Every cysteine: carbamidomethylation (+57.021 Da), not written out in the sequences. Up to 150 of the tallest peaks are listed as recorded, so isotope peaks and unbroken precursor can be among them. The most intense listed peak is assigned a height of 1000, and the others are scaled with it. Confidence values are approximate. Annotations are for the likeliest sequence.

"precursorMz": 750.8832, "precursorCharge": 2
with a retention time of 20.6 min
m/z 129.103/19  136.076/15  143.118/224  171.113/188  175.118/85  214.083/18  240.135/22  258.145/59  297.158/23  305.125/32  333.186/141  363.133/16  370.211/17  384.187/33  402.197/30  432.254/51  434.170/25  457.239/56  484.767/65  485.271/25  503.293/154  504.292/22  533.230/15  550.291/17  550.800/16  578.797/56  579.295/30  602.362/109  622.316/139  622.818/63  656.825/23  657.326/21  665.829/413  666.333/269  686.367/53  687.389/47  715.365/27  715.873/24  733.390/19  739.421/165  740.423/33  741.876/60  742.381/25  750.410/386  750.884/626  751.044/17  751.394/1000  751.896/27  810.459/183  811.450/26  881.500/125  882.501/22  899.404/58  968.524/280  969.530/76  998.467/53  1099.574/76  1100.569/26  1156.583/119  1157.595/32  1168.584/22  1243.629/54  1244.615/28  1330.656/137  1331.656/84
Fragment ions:
  143.12 a2
  171.11 b2
  175.12 y1
  240.14 b3-H2O
  258.15 b3
  333.19 y3
  363.13 SSGM internal
  384.19 b5-H2O
  402.20 b5
  432.25 y4
  484.77 y10++
  485.27 y10++ iso1
  503.29 y5
  504.29 y5 iso1
  533.23 b6
  550.29 y11++
  578.80 y12++
  579.30 y12++ iso1
  602.36 y6
  622.32 y13++
  622.82 y13++ iso1
  656.83 y14-H2O++
  657.33 y14-H2O++ iso1
  665.83 y14++
  666.33 y14++ iso1
  715.37 y15++
  715.87 y15++ iso1
  739.42 y7
  740.42 y7 iso1
  741.88 prec-H2O++
  742.38 prec-H2O++ iso1
  750.88 prec++
  810.46 y8
  881.50 y9
  882.50 y9 iso1
  899.40 b10
  968.52 y10
  969.53 y10 iso1
  998.47 b11
  1099.57 y11
  1100.57 y11 iso1
  1156.58 y12
  1157.60 y12 iso1
  1168.58 b13
  1243.63 y13
  1330.66 y14
  1331.66 y14 iso1
Leading candidate: AVSSGMSAAHVAVSAR (prob. 0.99)
Modifications: none
Precursor error: +0.3 ppm
Intensity explained: 72%
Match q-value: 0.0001
Source protein: Inter-alpha-trypsin inhibitor heavy chain H4-like (PSYICH_LOCUS14615, A0A9P0D959)
Protein positions: 151-166
Measured neutral mass: 1499.752 Da

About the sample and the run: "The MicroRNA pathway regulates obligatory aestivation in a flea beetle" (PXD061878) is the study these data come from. The biological source of the sample is Psylliodes chrysocephalus. The sample: material: whole body, adult females (pool of 4). Enzyme: trypsin. Instrument and fragmentation method: Q Exactive, HCD.